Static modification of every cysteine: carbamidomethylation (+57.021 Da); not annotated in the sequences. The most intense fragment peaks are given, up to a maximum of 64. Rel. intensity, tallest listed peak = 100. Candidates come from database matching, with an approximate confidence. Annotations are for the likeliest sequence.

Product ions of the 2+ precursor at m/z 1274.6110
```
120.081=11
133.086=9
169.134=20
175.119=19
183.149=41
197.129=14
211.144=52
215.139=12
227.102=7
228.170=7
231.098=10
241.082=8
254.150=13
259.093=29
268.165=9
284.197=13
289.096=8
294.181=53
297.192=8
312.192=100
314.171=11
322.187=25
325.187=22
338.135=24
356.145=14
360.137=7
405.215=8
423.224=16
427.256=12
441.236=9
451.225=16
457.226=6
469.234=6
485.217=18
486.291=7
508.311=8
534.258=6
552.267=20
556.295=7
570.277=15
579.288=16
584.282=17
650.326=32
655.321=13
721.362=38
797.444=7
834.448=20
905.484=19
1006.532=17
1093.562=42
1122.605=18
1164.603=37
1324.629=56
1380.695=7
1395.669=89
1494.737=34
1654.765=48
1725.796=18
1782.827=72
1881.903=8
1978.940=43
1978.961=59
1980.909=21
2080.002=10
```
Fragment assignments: y1 +R = 175.119, y2 +F = 322.187, y4 +QE = 579.288, y5 +A = 650.326, y6 +A = 721.362, y7 +L = 834.448, y8 +A = 905.484, y9 +T = 1006.532, y10 +S = 1093.562, y11 +A = 1164.603, y12 +C = 1324.629, y13 +A = 1395.669, y14 +V = 1494.737, y15 +C = 1654.765, y16 +A = 1725.796, y17 +G = 1782.827, y18 +V = 1881.903, y19 +P = 1978.940, y20 +T = 2080.002, b2 +EE = 259.093, b3 +P = 356.145, b4 +L = 469.234, b5 +T = 570.277, b2-H2O = 241.082, b3-H2O = 338.135, b5-H2O = 552.267, a2 = 231.098, a4 = 441.236, internal-PV-CO = 169.134, internal-PL-CO = 183.149, internal-PV = 197.129, internal-PL = 211.144, internal-LT = 215.139, internal-EP = 227.102, internal-PVG = 254.150, internal-GAC = 289.096, internal-PLT-H2O = 294.181, internal-PLT = 312.192, internal-PVGA = 325.187, internal-PVGAC = 485.217, internal-PLTPV = 508.311, internal-PVGACV = 584.282, imm(F) = 120.081
Possible sequences: {"EEPLTPVGACVACASTALAAQEFR": "99%"}
PTMs: only the fixed ones
Formula: C108H174N30O37S2
Precursor error: -0.9 ppm
Bond coverage: 21 of 23
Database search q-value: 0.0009
Precursor neutral mass: 2547.207 Da

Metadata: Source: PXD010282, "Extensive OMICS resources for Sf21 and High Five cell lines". Organisms in this study: Spodoptera frugiperda and Trichoplusia ni. Recorded for this sample: strain: Sf21; material: cells; extract: tryptic peptides, high pH reversed-phase prefractionated; method: MaxQuant Andromeda peak list, HCD FTMS. Cleavage enzyme: trypsin. These are deconvoluted peaks, so an ion of higher charge, the precursor included, can appear at its 1+ m/z.